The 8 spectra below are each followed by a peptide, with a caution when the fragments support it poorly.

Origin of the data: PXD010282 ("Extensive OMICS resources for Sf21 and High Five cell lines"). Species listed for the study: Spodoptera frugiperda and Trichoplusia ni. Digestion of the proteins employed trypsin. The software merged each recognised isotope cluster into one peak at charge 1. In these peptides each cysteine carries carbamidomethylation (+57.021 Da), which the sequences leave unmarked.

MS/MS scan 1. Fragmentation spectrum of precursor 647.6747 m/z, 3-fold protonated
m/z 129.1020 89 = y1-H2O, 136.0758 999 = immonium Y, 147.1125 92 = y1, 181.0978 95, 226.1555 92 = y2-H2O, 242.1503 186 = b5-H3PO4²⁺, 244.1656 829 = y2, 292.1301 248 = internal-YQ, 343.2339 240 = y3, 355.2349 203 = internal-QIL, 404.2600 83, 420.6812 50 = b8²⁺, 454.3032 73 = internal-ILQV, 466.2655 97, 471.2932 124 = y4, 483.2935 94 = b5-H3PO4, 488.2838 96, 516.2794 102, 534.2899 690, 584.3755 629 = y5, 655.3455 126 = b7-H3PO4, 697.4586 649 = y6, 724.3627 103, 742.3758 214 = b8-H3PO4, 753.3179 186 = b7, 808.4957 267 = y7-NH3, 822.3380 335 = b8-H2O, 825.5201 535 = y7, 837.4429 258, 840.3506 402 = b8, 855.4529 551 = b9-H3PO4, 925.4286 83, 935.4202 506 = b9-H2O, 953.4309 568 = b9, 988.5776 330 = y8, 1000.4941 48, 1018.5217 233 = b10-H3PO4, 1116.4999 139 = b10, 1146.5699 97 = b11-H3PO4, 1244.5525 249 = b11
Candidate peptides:
- KLS[Phospho]TAGDSLYQILQVPK - 70%
- KLST[Phospho]AGDSLYQILQVPK - 25%
The fragments leave the site open.

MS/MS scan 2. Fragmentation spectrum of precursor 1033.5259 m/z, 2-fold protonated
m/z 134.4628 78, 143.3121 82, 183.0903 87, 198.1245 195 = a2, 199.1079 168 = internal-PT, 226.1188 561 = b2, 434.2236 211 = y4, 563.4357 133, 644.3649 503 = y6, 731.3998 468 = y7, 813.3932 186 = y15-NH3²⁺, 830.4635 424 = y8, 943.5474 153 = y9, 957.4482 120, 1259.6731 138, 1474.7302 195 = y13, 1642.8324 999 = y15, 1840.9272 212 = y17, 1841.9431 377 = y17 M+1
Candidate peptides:
- PQPTPASEEWLVSPITGEK - 90%
Mods: none
Bonds covered: 8 of 18
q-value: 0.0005

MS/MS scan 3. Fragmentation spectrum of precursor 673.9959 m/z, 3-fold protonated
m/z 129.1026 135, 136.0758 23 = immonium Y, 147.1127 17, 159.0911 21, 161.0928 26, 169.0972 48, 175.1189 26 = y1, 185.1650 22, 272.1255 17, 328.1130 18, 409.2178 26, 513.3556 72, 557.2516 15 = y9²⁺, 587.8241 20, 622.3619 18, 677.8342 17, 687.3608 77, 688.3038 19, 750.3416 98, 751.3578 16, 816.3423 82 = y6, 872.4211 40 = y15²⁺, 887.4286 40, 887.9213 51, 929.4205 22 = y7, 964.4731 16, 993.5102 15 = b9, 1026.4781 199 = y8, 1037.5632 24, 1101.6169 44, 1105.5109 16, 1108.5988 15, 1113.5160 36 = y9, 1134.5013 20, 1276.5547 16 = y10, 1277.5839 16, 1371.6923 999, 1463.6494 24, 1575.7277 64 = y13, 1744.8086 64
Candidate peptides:
- KFPALGEYSPLESQHCR selected as M+1 - 99%
Mods: only the fixed ones
Bonds covered: 8 of 16
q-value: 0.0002

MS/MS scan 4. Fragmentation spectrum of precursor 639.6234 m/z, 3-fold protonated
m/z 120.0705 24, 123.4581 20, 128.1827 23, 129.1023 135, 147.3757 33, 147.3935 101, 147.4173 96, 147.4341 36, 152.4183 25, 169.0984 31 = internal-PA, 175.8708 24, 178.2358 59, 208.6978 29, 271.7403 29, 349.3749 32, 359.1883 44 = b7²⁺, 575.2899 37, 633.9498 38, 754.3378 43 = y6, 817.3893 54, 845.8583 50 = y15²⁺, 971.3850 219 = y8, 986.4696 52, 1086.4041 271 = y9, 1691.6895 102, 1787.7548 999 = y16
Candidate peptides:
- KPAEGPHLDGCGCQYAR selected as M+1 - 90%
Mods: only the fixed ones
Bonds covered: 6 of 16
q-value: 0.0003

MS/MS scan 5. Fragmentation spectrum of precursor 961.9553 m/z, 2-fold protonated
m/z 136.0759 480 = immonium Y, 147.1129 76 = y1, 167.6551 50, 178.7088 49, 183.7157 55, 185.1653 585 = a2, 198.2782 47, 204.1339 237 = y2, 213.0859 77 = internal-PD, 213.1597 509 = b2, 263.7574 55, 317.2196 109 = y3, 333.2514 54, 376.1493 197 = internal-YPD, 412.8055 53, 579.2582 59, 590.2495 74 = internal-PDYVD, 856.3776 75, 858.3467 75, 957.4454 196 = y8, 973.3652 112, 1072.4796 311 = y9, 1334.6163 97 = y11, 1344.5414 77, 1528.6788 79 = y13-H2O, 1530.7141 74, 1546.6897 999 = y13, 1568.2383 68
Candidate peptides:
- IVYPDYVDHMDQELGK selected as M+1 - 99%
Mods: none
Bonds covered: 8 of 15
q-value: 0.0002

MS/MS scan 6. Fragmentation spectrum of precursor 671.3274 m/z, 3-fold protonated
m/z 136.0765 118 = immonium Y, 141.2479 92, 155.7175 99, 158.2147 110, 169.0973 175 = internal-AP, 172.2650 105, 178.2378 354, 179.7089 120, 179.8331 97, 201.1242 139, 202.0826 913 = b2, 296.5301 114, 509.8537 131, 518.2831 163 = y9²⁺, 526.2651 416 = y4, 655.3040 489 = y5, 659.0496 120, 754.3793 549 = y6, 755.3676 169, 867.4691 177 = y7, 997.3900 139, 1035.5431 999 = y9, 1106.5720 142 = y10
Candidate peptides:
- SNIPGSSMMAPALVETYSR selected as M+1 - 90%
Mods: none
Bonds covered: 7 of 18
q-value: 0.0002

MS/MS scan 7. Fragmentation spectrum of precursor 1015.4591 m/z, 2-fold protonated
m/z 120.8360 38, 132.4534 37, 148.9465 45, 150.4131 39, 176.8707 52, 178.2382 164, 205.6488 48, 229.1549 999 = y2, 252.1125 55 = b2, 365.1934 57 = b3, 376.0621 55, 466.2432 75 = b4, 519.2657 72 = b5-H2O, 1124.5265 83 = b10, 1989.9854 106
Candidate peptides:
- NHLTAMNWGVEDTSGGMPL - 90%
Mods: none
Bonds covered: 5 of 18
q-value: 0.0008

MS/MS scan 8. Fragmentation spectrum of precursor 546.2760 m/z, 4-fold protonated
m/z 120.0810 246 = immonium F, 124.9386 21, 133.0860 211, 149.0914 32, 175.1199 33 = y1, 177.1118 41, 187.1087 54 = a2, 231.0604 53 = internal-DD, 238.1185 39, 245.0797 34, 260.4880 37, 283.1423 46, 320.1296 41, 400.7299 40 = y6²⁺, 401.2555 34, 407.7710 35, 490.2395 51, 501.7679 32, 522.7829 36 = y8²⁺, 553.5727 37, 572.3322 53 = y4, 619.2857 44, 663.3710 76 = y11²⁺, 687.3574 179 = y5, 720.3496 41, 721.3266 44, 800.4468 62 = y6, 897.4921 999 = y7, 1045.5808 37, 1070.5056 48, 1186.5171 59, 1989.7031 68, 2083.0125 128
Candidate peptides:
- VDDELM[Oxidation]HPALFPIDHIFR selected as M+1 - 85%
Mods: oxidation on M6
Bonds covered: 7 of 17
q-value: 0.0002